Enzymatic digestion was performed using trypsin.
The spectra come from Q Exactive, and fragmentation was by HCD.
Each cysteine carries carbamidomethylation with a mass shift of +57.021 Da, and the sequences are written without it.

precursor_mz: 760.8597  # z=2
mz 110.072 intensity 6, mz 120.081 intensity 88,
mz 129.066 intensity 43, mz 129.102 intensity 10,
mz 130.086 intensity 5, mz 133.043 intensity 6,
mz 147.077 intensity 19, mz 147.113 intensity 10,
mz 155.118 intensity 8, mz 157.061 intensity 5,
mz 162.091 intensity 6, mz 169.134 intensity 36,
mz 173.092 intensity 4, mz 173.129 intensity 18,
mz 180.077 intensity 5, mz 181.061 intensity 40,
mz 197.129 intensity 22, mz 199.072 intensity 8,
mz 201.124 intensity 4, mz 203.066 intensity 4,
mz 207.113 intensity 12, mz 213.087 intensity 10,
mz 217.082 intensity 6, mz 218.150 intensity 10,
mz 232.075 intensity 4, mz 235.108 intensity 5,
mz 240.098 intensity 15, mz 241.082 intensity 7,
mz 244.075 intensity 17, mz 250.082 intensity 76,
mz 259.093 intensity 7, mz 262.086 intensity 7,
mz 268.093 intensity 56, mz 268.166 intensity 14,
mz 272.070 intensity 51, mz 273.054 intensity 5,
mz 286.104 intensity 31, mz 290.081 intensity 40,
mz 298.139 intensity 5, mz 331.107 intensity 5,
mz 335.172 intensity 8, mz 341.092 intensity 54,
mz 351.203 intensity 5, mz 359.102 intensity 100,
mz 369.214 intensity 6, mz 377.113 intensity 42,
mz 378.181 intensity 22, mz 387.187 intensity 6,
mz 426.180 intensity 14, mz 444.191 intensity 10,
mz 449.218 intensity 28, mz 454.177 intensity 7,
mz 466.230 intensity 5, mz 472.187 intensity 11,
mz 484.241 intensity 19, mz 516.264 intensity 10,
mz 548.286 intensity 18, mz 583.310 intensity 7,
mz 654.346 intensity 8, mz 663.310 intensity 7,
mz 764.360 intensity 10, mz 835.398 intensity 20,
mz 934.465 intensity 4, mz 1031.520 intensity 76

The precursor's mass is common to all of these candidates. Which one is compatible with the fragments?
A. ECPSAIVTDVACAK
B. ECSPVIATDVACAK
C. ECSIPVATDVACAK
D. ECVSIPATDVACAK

Candidate C: ECSIPVATDVACAK. Matched b and y ions: 8 for A, 10 for B, 13 for C and 9 for D.

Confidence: confident, 99%
Marked peaks:
b3-H2O 359.102
y10 1031.520
b2-H2O 272.070
b3 377.113
b2 290.081
y4 449.218
y3 378.181
y8 835.398
int(PVATD) 484.241
y5 548.286
int(PVA) 268.166
b4-H2O 472.187
y7 764.360
y1-H2O 129.102
y2 218.150
y10^2 516.264
y1 147.113
a2 262.086
y6 663.310
int(PVATDV) 583.310
int(PVAT) 369.214
imm. C(cam) 133.043
int(VATD) 387.187
y1-NH3 130.086
y2-NH3 201.124
y9 934.465